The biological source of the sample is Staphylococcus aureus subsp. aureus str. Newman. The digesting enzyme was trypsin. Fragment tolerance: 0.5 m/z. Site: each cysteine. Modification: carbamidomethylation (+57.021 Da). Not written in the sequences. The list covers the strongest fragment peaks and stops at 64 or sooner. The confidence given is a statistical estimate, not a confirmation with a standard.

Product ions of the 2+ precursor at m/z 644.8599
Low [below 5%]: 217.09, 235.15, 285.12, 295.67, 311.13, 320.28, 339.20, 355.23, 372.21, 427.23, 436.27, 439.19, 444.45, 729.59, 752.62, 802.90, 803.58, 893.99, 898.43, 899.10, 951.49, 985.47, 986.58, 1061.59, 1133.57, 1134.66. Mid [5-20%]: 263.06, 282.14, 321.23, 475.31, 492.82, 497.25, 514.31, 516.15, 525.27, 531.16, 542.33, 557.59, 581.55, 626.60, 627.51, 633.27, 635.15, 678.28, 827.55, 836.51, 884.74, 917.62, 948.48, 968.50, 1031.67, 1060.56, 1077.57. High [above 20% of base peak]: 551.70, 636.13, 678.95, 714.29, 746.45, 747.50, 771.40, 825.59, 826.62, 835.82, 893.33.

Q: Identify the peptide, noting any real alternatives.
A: WANGLPLTDK[+8.0142]R[+10.0083] [confident, 99%]

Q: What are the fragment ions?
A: 321.23 y2, 355.23 b3-NH3, 372.21 b3, 436.27 y3, 514.31 a5, 525.27 b5-NH3, 542.33 b5, 636.13 precursor-H2O 2+, 729.59 y6-H2O, 747.50 y6, 836.51 b8-NH3, 917.62 y8, 951.49 b9-NH3, 968.50 b9, 1031.67 y9

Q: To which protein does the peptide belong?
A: Esterase-like protein (NWMN_2251, A0A0H3KA53), residues 215 to 225.

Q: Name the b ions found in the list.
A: b3, b5 and b9.

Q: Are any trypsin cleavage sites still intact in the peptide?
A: Missed cleavages: none.

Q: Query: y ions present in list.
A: y2, y3, y6, y8 and y9.